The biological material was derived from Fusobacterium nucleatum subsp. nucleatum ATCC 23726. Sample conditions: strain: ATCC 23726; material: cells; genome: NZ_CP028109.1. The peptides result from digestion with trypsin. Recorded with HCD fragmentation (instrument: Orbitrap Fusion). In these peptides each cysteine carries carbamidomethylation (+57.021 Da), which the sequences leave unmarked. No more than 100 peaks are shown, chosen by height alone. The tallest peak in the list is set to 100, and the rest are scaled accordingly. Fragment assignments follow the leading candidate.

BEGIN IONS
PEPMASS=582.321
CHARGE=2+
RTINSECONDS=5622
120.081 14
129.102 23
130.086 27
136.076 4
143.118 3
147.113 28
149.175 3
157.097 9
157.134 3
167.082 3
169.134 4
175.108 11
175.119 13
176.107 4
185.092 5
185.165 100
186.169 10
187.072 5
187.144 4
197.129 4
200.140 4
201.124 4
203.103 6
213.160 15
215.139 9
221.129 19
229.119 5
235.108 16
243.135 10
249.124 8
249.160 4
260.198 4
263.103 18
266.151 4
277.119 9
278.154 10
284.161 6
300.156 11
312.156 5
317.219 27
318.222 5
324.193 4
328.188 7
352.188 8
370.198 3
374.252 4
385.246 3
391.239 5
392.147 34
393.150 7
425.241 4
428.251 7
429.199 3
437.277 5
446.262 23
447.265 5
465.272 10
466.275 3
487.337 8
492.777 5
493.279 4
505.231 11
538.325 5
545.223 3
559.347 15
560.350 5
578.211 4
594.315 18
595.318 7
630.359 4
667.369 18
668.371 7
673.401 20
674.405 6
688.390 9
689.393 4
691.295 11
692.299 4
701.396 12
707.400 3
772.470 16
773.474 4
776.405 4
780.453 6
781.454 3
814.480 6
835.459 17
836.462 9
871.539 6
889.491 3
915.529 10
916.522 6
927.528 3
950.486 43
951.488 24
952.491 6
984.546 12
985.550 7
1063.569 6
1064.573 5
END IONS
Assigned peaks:
y1 +K: 147.113
y2 +I: 260.198
y3 +G: 317.219
y4 +E: 446.262
y5 +I: 559.347
y6 +E: 688.390
y7 +F: 835.459
y8 +D: 950.486
y9 +I: 1063.569
b2 +VI: 213.160
b3 +D: 328.188
y1-18: 129.102
y1-17: 130.086
y4-18: 428.251
a2: 185.165
internal IEG: 300.156
internal DFE: 392.147
internal EIEG: 429.199
internal IDFE: 505.231
F immonium: 120.081
a2 isotope: 186.169
y3 isotope: 318.222
internal DFE isotope: 393.150
y4 isotope: 447.265
y5 isotope: 560.350
y6 isotope: 689.393
y7 isotope: 836.462
y8 isotope: 951.488
y8 2nd isotope: 952.491
y9 isotope: 1064.573
Candidate peptides: {"VIDFEIEGIK with an M+1 precursor": 0.90}
Explained intensity: 51% | Precursor neutral mass: 1162.627 Da (M+1 peak)